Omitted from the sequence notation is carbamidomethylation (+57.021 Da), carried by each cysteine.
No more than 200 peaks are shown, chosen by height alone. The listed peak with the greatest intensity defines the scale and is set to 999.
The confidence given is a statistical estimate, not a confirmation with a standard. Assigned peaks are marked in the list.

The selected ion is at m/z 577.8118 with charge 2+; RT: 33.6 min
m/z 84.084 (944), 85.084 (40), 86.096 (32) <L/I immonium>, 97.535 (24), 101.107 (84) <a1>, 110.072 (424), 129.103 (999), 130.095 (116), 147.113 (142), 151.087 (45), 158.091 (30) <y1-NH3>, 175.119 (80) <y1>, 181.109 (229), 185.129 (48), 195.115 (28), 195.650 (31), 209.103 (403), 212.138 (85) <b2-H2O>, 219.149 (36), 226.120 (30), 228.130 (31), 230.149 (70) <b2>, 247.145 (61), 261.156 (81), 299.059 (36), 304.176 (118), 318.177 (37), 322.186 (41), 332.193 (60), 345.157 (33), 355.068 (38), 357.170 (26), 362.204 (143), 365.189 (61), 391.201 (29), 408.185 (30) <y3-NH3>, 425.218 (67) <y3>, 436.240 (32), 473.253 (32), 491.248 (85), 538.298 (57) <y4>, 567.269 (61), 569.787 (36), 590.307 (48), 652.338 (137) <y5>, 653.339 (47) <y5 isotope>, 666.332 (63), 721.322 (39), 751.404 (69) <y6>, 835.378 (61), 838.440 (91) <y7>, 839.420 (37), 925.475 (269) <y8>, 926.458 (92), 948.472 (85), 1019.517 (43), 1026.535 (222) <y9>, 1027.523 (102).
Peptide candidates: {"KTSSVNIYSR": "99%"}
Mods: none | Molecular formula: C49H83N15O17 | Monoisotopic mass: 1153.6091 Da | Precursor mass error: -0.1 ppm | Share of listed intensity explained: 21% | Backbone bonds with an ion: 8 of 9 | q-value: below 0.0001 | Organism: Streptococcus pneumoniae | Stretches of unproven order: Y8-S9
Likely also present: HAINMVESGAK (2+, m/z 578.79): 147.113 is y1, 209.103 is b2, 322.186 is b3, 362.204 is y4, 491.248 is y5, 567.269 is b5, 1019.517 is y10

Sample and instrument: This one is from Streptococcus pneumoniae TIGR4. Experimental condition: strain: TIGR4; material: purified 70S ribosome; extract: in-gel trypsin digest, three gel slices. Proteins were cut into peptides with trypsin. The experiment used Q Exactive HF as its mass spectrometer.